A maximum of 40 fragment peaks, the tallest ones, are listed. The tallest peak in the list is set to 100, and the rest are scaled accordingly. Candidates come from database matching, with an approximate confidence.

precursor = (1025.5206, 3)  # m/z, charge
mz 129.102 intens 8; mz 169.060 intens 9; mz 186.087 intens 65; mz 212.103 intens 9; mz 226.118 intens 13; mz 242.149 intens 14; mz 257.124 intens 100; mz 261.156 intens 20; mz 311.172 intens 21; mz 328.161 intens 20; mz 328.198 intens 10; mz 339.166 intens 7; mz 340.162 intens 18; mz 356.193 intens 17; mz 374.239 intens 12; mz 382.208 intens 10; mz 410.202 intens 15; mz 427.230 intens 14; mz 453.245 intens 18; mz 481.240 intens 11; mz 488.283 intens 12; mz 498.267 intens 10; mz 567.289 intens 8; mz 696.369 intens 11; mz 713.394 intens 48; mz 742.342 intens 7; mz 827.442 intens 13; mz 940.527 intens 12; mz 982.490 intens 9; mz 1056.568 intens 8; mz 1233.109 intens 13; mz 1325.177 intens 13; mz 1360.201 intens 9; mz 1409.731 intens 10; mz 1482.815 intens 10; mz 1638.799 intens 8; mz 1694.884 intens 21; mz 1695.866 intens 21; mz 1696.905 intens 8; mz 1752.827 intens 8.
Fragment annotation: 261.156 -> y2 +NK | 374.239 -> y3 +I | 488.283 -> y4 +N | 713.394 -> y6 +PQ | 827.442 -> y7 +N | 1694.884 -> y15 | 186.087 -> b2 +AN | 257.124 -> b3 +A | 356.193 -> b4 +V | 427.230 -> b5 +A | 498.267 -> b6 +A | 129.102 -> y1-H2O | 696.369 -> y6-NH3 | 169.060 -> b2-NH3 | 339.166 -> b4-NH3 | 410.202 -> b5-NH3 | 481.240 -> b6-NH3 | 328.198 -> a4 | 212.103 -> int. NP | 226.118 -> int. PQ | 242.149 -> int. AVA | 340.162 -> int. NPQ | 453.245 -> int. LNPQ | 567.289 -> int. PQNIN
Ranking:
* ANAVAALSEISESHPN[+0.9840]SNLLDLNPQNINK [low, 60%]
* ANAVAALSEISESHPNSN[+0.9840]LLDLNPQNINK [very low, 30%]
Positional isomers that this scan does not fully resolve.
Species: Homo sapiens; Measured neutral mass: 3073.540 Da

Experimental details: The sample originates from Homo sapiens. Recorded for this sample: clinical group: histologically normal; time: adult; material: monocytes; extract: basic reversed-phase peptide fractionation; method: basic reversed-phase fractionation, LTQ Orbitrap Elite; fraction: 15. Which fragmentation method? HCD.